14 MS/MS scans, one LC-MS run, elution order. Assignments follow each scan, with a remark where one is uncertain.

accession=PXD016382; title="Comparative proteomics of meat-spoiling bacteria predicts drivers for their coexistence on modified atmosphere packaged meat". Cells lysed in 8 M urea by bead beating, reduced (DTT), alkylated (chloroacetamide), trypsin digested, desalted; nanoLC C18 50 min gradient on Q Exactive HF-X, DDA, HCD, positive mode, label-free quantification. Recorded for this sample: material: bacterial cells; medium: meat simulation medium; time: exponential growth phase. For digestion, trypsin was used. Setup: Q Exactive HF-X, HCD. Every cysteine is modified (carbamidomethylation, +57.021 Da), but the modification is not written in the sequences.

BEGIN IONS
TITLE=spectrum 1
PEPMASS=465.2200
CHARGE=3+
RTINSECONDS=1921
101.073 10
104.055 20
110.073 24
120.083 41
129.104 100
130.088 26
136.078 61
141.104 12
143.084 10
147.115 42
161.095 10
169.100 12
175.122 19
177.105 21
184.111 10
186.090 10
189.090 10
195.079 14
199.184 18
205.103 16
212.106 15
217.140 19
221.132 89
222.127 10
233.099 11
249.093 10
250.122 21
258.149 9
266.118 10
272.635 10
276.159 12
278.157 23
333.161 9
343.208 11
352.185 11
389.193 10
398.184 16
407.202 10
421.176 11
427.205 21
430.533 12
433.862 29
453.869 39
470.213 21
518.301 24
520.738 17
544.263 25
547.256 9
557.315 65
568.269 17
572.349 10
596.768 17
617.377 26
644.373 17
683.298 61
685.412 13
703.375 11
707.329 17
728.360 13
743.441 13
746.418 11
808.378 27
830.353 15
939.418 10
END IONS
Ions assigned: 147.115 y1 +K; 278.157 y2 +M; 407.202 y3 +E; 544.263 y4 +H; 272.635 y4(2+); 707.329 y5 +Y; 808.378 y6 +T; 939.418 y7 +M; 470.213 y7(2+); 520.738 y8(2+) +T; 427.205 y11(3+) +PAA; 212.106 b2 +NP; 129.104 y1-H2O; 130.088 y1-NH3; 389.193 y3-H2O; 547.256 y9-H2O(2+); 195.079 b2-NH3; 266.118 b3-NH3; 184.111 a2; 104.055 imm(M); 110.073 imm(H); 136.078 imm(Y)
Rank 1: NPAATMTYHEMK
Estimated confidence: almost certain
Also possible: none

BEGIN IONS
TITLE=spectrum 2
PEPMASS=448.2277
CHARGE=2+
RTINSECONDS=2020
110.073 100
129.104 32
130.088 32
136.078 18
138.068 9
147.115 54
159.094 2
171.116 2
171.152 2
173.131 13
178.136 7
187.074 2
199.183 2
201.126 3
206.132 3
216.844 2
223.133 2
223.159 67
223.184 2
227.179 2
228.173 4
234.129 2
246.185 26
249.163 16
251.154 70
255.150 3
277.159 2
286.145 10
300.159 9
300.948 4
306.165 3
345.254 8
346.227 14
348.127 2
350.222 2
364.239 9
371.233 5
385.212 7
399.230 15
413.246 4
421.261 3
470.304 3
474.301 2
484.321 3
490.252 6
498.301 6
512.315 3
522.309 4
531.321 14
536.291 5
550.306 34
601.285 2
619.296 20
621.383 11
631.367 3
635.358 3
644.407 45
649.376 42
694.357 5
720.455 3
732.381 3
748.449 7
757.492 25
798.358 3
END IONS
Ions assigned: 490.252 y4; 619.296 y5 +E; 732.381 y6 +I; 277.159 b2 +YI; 255.150 y2-NH3; 601.285 y5-H2O; 249.163 a2; 136.078 imm(Y)
Rank 1: YIEMSPR
Estimated confidence: highly likely
Also possible: none

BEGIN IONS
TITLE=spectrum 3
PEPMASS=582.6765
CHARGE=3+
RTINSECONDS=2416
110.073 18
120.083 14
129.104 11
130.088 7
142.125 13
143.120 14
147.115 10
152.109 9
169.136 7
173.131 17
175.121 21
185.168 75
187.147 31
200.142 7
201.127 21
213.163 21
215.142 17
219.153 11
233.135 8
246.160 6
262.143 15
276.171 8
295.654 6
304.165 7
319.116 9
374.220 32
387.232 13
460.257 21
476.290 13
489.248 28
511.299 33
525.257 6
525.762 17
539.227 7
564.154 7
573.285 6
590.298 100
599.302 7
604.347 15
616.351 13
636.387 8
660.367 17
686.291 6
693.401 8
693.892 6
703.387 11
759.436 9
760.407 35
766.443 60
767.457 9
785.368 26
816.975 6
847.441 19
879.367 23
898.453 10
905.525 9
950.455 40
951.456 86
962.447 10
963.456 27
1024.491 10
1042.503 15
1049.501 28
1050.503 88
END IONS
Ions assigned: 147.115 y1 +K; 262.143 y2 +D; 660.367 y6; 759.436 y7 +V; 766.443 y14(2+); 511.299 y14(3+); 816.975 y15(2+) +T; 215.142 b2 +LT; 129.104 y1-H2O; 130.088 y1-NH3; 187.147 a2; 110.073 imm(H)
Rank 1: LTPVRPSVHVGLVEDK
Estimated confidence: highly likely
Also possible: none

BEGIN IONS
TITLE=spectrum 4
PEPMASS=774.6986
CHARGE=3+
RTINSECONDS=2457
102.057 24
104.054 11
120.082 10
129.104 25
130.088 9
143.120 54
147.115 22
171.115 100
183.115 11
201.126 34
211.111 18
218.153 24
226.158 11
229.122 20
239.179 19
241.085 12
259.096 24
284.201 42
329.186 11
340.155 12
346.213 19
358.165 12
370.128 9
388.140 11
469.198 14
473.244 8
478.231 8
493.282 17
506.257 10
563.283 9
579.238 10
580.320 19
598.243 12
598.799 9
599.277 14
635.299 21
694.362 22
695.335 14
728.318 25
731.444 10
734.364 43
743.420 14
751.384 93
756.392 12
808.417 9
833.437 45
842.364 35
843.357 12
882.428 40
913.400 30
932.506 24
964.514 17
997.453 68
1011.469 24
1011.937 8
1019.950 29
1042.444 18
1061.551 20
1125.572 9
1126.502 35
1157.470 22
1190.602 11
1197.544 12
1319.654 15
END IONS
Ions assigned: 147.115 y1 +K; 218.153 y2 +A; 346.213 y3 +Q; 493.282 y4 +F; 580.320 y5 +S; 694.362 y6 +N; 751.384 y7 +G; 882.428 y8 +M; 997.453 y9 +D; 1126.502 y10 +E; 1197.544 y11 +A; 599.277 y11(2+); 1019.950 y18(2+); 171.115 b2 +AV; 284.201 b3 +I; 506.257 b9(2+); 563.283 b10(2+) +N; 598.799 b11(2+) +A; 129.104 y1-H2O; 130.088 y1-NH3; 201.126 y2-NH3; 329.186 y3-NH3; 734.364 y7-NH3; 143.120 a2; 226.158 int PK; 241.085 int EE-H2O; 259.096 int EE; 370.128 int EEE-H2O; 388.140 int EEE; 728.318 int PKDEEE; 102.057 imm(E); 104.054 imm(M); 120.082 imm(F)
Rank 1: AVIPKDEEENAEDMGNSFQAK
Estimated confidence: almost certain
Also possible: none
Likely interfering peptide: SKQEIGVIGM(+15.99)GVMGK (2+, m/z 775.42): 473.244 b4; 695.335 y7; 808.417 y8; 964.514 y10

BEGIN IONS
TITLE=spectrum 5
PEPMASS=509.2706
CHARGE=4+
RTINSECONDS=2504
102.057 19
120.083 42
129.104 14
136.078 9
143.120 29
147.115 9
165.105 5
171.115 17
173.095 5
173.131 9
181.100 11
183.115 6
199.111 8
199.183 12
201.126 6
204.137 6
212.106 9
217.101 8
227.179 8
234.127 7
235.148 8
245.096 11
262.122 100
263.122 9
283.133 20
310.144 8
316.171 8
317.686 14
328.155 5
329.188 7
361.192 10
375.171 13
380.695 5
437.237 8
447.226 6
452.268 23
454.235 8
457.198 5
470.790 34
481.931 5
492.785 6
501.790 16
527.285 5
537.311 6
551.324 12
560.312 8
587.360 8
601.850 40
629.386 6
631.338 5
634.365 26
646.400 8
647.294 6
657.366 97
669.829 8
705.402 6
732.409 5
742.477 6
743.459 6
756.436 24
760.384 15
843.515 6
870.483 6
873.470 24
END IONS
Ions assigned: 147.115 y1 +K; 537.311 y4 +NYL; 634.365 y5 +P; 317.686 y5(2+); 705.402 y6 +A; 647.294 b6; 760.384 b7 +I; 380.695 b7(2+); 873.470 b8 +I; 437.237 b8(2+); 129.104 y1-H2O; 527.285 b10-H2O(2+); 102.057 imm(E); 136.078 imm(Y)
Rank 1: VSDHHAIIPTEEAPNYLK
Estimated confidence: highly likely
Also possible: none

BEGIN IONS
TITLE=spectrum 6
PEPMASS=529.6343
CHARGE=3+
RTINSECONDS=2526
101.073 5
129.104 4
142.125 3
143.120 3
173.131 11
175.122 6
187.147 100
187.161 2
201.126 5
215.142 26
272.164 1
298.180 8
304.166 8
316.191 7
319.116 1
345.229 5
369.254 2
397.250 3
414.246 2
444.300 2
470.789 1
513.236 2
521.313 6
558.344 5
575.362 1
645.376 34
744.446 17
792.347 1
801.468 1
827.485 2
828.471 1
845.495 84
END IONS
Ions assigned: 175.122 y1 +R; 575.362 y5; 304.166 b5-NH3(2+)
Rank 1: IQRPEQLM(+15.99)SSLLR
Estimated confidence: about even
Also possible: none

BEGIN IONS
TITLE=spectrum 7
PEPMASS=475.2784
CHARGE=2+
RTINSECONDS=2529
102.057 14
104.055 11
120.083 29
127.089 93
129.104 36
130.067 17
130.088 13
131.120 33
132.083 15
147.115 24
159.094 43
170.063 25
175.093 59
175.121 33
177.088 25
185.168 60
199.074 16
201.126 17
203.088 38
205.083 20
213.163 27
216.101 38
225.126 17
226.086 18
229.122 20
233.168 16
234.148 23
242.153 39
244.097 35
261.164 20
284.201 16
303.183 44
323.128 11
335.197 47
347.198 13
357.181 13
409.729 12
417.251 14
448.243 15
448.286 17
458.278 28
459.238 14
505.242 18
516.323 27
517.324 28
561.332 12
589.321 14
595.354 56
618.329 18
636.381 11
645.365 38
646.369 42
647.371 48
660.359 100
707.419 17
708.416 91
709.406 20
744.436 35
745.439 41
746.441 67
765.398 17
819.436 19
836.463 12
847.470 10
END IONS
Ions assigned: 147.115 y1 +K; 347.198 y3 +AE; 448.243 y4 +T; 561.332 y5 +I; 836.463 y7 +QF; 242.153 b2 +IQ; 129.104 y1-H2O; 130.088 y1-NH3; 819.436 y7-NH3; 409.729 y7-H2O(2+); 225.126 b2-NH3; 102.057 imm(E); 120.083 imm(F)
Rank 1: IQFITAEK
Estimated confidence: highly likely
Also possible: none
Likely interfering peptide: AMVEVLER (2+, m/z 473.76): 175.121 y1; 203.088 b2; 417.251 y3; 516.323 y4; 645.365 y5; 744.436 y6

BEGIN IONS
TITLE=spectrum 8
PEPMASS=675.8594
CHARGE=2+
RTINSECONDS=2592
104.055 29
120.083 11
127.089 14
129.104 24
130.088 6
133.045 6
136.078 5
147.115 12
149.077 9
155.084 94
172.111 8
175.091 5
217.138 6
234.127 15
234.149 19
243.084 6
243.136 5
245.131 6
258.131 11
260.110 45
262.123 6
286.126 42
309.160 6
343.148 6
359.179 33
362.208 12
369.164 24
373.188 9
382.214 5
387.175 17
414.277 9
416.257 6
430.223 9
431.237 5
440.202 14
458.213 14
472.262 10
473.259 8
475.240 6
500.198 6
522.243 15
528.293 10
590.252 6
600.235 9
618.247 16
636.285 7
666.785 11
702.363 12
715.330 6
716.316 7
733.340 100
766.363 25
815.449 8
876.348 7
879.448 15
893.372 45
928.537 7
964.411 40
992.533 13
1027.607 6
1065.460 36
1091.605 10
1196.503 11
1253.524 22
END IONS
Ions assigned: 766.363 y7; 879.448 y8 +L; 992.533 y9 +L; 1091.605 y10 +V; 260.110 b2 +MQ; 359.179 b3 +V; 472.262 b4 +L; 702.363 y7-CH4SO; 815.449 y8-CH4SO; 928.537 y9-CH4SO; 1027.607 y10-CH4SO; 243.084 b2-NH3; 104.055 imm(M)
Rank 1: MQVLLGSM(+15.99)NVSR
Estimated confidence: highly likely
Also possible: none

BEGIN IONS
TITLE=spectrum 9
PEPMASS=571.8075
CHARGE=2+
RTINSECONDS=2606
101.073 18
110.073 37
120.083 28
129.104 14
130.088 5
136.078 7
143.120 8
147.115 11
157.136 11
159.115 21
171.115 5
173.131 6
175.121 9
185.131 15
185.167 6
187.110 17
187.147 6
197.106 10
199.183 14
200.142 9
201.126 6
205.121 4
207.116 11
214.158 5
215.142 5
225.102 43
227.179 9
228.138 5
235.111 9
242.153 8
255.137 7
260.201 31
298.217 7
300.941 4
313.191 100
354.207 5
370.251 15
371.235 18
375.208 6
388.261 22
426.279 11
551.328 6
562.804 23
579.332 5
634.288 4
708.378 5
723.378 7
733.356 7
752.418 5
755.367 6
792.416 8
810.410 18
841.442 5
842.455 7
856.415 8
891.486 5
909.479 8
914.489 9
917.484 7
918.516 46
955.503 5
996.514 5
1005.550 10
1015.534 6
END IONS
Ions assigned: 175.121 y1 +R; 579.332 y5; 708.378 y6 +E; 918.516 y8 +PI; 1005.550 y9 +S; 225.102 b2 +HS; 792.416 b7-H2O; 197.106 a2; 562.804 prec-H2O(2+); 110.073 imm(H); 120.083 imm(F)
Rank 1: HSPIEFVTGR
Estimated confidence: almost certain
Also possible: none

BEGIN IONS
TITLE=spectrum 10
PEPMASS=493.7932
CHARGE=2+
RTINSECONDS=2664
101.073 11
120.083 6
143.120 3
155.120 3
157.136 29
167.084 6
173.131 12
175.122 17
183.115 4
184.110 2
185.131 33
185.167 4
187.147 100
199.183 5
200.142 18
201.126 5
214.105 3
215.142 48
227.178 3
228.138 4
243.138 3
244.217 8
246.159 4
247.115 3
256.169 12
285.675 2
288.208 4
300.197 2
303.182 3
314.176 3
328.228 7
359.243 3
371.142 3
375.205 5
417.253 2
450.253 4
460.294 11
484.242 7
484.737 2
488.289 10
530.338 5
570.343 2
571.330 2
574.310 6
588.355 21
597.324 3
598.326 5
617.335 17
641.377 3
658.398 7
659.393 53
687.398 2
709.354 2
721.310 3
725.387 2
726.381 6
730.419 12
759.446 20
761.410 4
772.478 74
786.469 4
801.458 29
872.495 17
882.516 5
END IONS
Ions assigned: 175.122 y1 +R; 288.208 y2 +L; 417.253 y3 +E; 530.338 y4 +L; 658.398 y5 +Q; 759.446 y6 +T; 228.138 b2 +NL; 641.377 y5-NH3; 200.142 a2; 101.073 imm(Q)
Rank 1: NLTQLELR
Estimated confidence: highly likely
Also possible: none
Likely interfering peptide: IAALELAER (2+, m/z 493.30): 185.131 b2; 256.169 b3; 375.205 y3; 488.289 y4; 617.335 y5; 730.419 y6; 801.458 y7; 872.495 y8

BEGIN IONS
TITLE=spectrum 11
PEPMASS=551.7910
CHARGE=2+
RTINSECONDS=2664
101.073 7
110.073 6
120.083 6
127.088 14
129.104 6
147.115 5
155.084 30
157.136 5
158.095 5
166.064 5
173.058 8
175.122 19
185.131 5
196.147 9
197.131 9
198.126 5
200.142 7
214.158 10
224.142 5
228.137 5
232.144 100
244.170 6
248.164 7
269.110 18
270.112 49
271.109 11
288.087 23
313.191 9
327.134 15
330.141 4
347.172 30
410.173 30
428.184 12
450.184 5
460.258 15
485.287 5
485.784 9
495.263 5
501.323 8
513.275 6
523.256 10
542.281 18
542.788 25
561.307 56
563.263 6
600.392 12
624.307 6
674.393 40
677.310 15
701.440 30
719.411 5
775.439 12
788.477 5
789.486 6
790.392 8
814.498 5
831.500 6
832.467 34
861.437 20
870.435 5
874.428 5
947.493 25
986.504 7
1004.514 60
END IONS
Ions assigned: 175.122 y1 +R; 450.184 y3 +CD; 563.263 y4 +L; 677.310 y5 +N; 790.392 y6 +L; 861.437 y7 +A; 313.191 b3 +QLA; 158.095 y1-NH3; 224.142 b2-H2O; 101.073 a1; 214.158 a2; 542.788 prec-H2O(2+)
Rank 1: QLALNLCDR
Estimated confidence: highly likely
Also possible: none
Likely interfering peptide: DGDITVNIVR (2+, m/z 551.31): 173.058 b2; 288.087 b3; 501.323 y4; 600.392 y5; 701.440 y6

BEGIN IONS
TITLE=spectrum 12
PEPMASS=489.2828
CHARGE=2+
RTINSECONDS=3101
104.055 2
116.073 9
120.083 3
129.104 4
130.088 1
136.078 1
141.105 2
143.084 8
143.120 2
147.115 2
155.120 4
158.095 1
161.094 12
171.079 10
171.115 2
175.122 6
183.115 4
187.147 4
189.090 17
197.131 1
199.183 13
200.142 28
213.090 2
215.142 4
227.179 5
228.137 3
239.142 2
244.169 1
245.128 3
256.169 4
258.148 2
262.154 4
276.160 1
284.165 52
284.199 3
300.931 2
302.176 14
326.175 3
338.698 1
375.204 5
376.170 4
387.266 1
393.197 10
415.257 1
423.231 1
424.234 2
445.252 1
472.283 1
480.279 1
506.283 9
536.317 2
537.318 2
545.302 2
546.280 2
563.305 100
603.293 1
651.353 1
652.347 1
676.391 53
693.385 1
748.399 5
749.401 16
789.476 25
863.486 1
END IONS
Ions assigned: 175.122 y1 +R; 262.154 y2 +S; 393.197 y3 +M; 506.283 y4 +I; 563.305 y5 +G; 676.391 y6 +L; 338.698 y6(2+); 789.476 y7 +L; 189.090 b2 +ST; 302.176 b3 +L; 415.257 b4 +L; 472.283 b5 +G; 158.095 y1-NH3; 245.128 y2-NH3; 376.170 y3-NH3; 546.280 y5-NH3; 171.079 b2-H2O; 284.165 b3-H2O; 161.094 a2; 387.266 a4; 480.279 prec-H2O(2+); 143.120 int LG-CO; 171.115 int LG; 187.147 int TL-CO; 197.131 int TL-H2O; 199.183 int LL-CO; 215.142 int TL; 227.179 int LL; 284.199 int LLG; 104.055 imm(M)
Rank 1: STLLGIMSR
Estimated confidence: almost certain
Also possible: none

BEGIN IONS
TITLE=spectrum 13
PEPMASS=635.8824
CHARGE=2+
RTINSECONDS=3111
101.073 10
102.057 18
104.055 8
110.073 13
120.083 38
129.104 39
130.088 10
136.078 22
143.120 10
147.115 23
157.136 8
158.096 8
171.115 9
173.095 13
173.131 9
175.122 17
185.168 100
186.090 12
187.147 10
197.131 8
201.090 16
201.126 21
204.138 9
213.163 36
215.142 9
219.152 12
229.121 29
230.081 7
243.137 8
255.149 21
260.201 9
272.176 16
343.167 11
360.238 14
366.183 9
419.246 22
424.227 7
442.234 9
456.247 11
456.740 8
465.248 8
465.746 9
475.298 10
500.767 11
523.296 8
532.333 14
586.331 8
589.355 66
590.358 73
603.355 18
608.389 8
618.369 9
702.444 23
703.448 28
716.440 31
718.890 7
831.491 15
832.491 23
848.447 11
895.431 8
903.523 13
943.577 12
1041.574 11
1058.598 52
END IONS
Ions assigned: 147.115 y1 +K; 260.201 y2 +L; 475.298 y4 +NT; 603.355 y5 +Q; 716.440 y6 +L; 943.577 y8 +NL; 1058.598 y9 +D; 213.163 b2 +VI; 442.234 b4 +DN; 129.104 y1-H2O; 130.088 y1-NH3; 586.331 y5-NH3; 1041.574 y9-NH3; 424.227 b4-H2O; 185.168 a2; 343.167 int IDN; 101.073 imm(Q)
Rank 1: VIDNLLQNTLK
Estimated confidence: almost certain
Also possible: none
Likely interfering peptide: IDIKNETNAAELGIFPR (3+, m/z 634.35): 175.122 y1; 229.121 b2; 272.176 y2; 419.246 y3; 532.333 y4; 589.355 y5; 702.444 y6

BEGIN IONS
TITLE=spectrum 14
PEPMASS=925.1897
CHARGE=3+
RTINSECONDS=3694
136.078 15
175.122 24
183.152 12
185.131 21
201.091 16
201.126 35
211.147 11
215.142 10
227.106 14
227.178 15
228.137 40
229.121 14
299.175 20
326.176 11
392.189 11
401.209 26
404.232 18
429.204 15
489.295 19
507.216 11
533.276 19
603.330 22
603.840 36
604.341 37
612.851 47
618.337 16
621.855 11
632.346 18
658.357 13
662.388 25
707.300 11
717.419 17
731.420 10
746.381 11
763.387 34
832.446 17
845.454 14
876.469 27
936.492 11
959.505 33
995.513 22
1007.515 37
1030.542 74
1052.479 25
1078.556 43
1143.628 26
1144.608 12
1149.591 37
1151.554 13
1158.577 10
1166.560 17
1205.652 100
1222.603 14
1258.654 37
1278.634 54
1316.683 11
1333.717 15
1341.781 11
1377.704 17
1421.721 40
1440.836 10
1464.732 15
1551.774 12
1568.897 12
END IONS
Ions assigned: 175.122 y1 +R; 717.419 y7; 832.446 y8 +D; 995.513 y9 +Y; 1205.652 y11 +PL; 603.330 y11(2+); 1333.717 y12 +Q; 215.142 b2 +IT; 621.855 b11(2+); 1341.781 b12 +V; 1440.836 b13 +V; 1568.897 b14 +Q; 1316.683 y12-NH3; 658.357 y12-H2O(2+); 612.851 b11-H2O(2+); 662.388 b12-H2O(2+); 228.137 int GAV; 299.175 int GAVA; 392.189 int LYD; 136.078 imm(Y)
Rank 1: ITLM(+15.99)ARPQLTTVVQPLYDIGAVAMR
Estimated confidence: highly likely
Also possible: none